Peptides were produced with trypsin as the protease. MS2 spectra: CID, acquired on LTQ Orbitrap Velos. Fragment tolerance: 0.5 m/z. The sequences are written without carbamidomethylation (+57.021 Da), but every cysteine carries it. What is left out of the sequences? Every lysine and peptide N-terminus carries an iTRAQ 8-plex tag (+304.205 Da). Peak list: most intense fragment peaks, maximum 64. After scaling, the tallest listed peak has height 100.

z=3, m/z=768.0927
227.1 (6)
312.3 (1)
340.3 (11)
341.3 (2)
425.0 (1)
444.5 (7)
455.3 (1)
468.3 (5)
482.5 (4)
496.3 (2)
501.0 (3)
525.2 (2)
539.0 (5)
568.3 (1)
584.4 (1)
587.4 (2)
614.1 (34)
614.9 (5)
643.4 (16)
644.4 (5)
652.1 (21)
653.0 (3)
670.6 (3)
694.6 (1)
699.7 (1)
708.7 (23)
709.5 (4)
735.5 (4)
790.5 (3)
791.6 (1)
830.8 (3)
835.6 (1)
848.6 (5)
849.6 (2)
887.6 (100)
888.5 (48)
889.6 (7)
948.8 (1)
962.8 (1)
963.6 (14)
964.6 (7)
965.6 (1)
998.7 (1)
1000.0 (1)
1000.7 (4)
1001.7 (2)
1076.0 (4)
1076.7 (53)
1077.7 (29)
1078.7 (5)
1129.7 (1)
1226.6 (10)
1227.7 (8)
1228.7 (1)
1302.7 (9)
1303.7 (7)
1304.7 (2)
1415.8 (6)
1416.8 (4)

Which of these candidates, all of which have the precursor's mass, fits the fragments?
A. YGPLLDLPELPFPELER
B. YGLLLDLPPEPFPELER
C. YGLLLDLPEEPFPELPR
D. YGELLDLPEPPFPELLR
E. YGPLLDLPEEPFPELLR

A; YGPLLDLPELPFPELER. Totals of matched b and y ions: 19 for A, 8 for B, 3 for C, 3 for D and 14 for E.

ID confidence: very strong, 99%
Ion assignments:
643.4: y5
790.5: y6
887.6: y7
444.5: y7^2
1000.7: y8
501.0: y8^2
1129.7: y9
1226.6: y10
614.1: y10^2
670.6: y11^2
468.3: b1
525.2: b2
735.5: b4
848.6: b5
963.6: b6
1076.7: b7
587.4: b8^2
1302.7: b9
652.1: b9^2
1415.8: b10
708.7: b10^2
644.4: y5 isotope
791.6: y6 isotope
849.6: b5 isotope
888.5: y7 isotope
964.6: b6 isotope
1001.7: y8 isotope
1077.7: b7 isotope
1227.7: y10 isotope
1303.7: b9 isotope
1416.8: b10 isotope